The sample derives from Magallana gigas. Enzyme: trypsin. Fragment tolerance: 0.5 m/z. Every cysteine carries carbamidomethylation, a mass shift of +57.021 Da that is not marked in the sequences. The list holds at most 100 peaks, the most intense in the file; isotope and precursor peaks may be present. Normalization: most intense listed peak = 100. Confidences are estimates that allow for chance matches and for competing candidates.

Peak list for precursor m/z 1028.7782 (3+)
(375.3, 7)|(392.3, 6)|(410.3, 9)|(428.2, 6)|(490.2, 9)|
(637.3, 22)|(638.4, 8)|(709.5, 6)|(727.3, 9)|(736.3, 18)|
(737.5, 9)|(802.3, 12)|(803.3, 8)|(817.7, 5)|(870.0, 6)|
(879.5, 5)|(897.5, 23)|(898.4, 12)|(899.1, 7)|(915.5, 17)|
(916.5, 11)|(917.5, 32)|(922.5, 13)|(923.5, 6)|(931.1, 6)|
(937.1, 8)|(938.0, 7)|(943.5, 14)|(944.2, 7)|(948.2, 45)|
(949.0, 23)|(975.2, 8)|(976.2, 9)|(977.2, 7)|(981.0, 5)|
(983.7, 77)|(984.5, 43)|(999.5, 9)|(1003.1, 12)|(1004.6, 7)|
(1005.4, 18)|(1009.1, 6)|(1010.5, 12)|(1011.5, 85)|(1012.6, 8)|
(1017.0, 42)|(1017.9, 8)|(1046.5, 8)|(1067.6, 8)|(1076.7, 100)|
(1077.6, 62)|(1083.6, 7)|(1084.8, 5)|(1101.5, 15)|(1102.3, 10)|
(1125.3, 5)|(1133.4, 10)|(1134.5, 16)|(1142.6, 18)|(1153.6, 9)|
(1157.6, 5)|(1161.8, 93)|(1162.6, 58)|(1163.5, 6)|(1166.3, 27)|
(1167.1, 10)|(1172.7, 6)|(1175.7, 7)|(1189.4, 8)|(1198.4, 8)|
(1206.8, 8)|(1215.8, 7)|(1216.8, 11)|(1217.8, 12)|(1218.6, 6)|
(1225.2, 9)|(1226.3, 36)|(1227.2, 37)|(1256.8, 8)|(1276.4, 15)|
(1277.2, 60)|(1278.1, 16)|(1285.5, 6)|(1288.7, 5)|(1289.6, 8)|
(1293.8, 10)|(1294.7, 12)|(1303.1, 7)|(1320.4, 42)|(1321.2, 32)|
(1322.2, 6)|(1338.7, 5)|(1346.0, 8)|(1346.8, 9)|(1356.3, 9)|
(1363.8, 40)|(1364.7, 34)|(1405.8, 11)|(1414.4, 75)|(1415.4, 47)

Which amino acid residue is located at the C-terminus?
K (lysine).

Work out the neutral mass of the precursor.
Neutral mass = 3 × (m/z − 1.00728) = 3083.313 Da.

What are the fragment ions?
y3 +NNK	375.3
y4 +D	490.2
y5 +F	637.3
y6 +V	736.3
y7 +W	922.5
y10 +QCQ	1338.7
y14++	897.5
y15++ +T	948.2
y16++ +A	983.7
y17++ +W	1076.7
y18++ +L	1133.4
y19++ +G	1161.8
y20++ +E	1226.3
y22++ +ST	1320.4
y23++ +S	1363.8
y24++ +T	1414.4
y24+++	943.5
y17-H2O++	1067.6
b4-H2O	428.2
b8-H2O	802.3
b10-H2O	1101.5
b23-H2O++	1346.8
y5 isotope	638.4
y6 isotope	737.5
y7 isotope	923.5
b10-H2O isotope	1102.3

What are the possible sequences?
EQTSSTEGLWATCHGTQCQWVFDNNK
How sure: 99%
Runners-up: none found

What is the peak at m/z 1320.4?
The ion y22++ accounts for m/z 1320.4: the last 22 residues (STEGLWATCHGTQCQWVFDNNK), charge 2+.

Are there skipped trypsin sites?
No.

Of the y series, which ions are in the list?
y3, y4, y5, y6, y7, y10, y14, y15, y16, y17, y18, y19, y20, y22, y23 and y24.

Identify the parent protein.
Uncharacterized protein (CGI_10012109, K1PQ20), residues 31 to 56.